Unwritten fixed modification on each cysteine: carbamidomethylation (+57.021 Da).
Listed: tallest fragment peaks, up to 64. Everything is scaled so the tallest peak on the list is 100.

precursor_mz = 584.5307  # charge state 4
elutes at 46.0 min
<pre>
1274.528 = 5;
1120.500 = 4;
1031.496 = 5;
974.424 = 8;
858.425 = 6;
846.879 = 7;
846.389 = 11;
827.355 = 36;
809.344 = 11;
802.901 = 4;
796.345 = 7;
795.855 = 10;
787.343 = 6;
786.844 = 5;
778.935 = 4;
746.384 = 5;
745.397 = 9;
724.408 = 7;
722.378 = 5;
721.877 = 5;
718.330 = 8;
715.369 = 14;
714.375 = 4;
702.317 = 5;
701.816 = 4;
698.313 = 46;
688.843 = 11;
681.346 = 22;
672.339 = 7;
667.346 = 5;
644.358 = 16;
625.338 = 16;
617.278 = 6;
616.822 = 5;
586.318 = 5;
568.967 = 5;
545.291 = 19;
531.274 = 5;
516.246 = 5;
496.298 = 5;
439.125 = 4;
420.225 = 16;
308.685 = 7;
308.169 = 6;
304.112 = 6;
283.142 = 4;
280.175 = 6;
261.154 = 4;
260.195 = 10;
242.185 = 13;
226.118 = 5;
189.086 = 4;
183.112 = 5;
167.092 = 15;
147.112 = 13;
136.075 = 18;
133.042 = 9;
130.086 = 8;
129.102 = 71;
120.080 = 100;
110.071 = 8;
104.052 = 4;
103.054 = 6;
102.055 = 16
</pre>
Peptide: IKTSDVTSTKGNEFEDYCLK (99%)
Mods: only the fixed ones
Calculated monoisotopic mass: 2334.1049 Da
Precursor mass error: -4.8 ppm
Explained intensity: 67%
Bond coverage: 13 of 19
Protein match: Probable ATP-dependent RNA helicase DDX6 (DDX6, P26196)
Precursor neutral mass: 2334.094 Da
Identified fragments:
* 120.080 = immonium F
* 129.102 = y1-18
* 698.313 = y5
* 827.355 = y6
* 681.346 = b13^2+
* 545.291 = b5
* 136.075 = immonium Y
* 420.225 = y3
* 644.358 = b6
* 102.055 = immonium E
* 147.112 = y1
* 242.185 = b2
* 809.344 = y6-18
* 260.195 = y2
* 795.855 = y13^2+
* 133.042 = immonium C(cam)
* 130.086 = y1-17
* 974.424 = y7
* 672.339 = b13-18^2+
* 304.112 = int. TSD
* 787.343 = y13-17^2+
* 1274.528 = y10
* 702.317 = y11^2+ M+1
* 616.822 = b12^2+
* 786.844 = y13-18^2+
* 701.816 = y11^2+
* 439.125 = int. DYC
* 189.086 = int. TS

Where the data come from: The sample was taken from Homo sapiens. Recorded for this sample: extract: whole proteome; method: triplex SILAC (light/medium/heavy), basic reversed-phase fractionation, Q Exactive; silac mix: light lenalidomide 1 uM, medium lenalidomide 10 uM, heavy DMSO; fraction: 23. Protein cleavage by trypsin. Fragment ions were generated by HCD.